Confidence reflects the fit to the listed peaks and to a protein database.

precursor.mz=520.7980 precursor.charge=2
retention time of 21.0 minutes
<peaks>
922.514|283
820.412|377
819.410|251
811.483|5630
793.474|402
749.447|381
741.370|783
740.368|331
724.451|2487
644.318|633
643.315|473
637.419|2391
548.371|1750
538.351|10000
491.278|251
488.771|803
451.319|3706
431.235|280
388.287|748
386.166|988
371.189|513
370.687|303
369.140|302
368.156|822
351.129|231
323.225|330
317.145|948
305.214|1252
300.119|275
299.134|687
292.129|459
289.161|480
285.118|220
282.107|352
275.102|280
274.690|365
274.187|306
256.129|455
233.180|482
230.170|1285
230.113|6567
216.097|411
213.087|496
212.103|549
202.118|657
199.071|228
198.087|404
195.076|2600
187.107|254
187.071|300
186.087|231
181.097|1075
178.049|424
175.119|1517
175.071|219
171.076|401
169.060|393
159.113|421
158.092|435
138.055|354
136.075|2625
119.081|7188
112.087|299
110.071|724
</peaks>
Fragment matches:
- 451.319: y1
- 538.351: y2
- 637.419: y3
- 724.451: y4
- 811.483: y5
- 230.113: b2
- 317.145: b3
- 793.474: y5-H2O
- 922.514: y6-NH3
- 212.103: b2-H2O
- 213.087: b2-NH3
- 299.134: b3-H2O
- 300.119: b3-NH3
- 386.166: b4-H2O
- 202.118: a2
- 159.113: int(SV-CO)
- 175.071: int(SS)
- 187.107: int(SV)
- 198.087: int(QS-H2O)
- 216.097: int(QS)
- 305.214: cleaved tag
Peptide call: TQSSVSK[+304.2071]
Match confidence: very strong
Next best: none
Mods: a TMTpro tag on K7 | Formula: C37[13C]7H78N10[15N]2O16 | Share of listed intensity explained: 54% | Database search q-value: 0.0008 | Neutral mass: 1039.581 Da | Order not fixed by the main ion series: T1-Q2

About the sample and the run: Sample species: Homo sapiens. The digesting enzyme was trypsin. Precursors were fragmented using HCD; instrument: Orbitrap Exploris 480.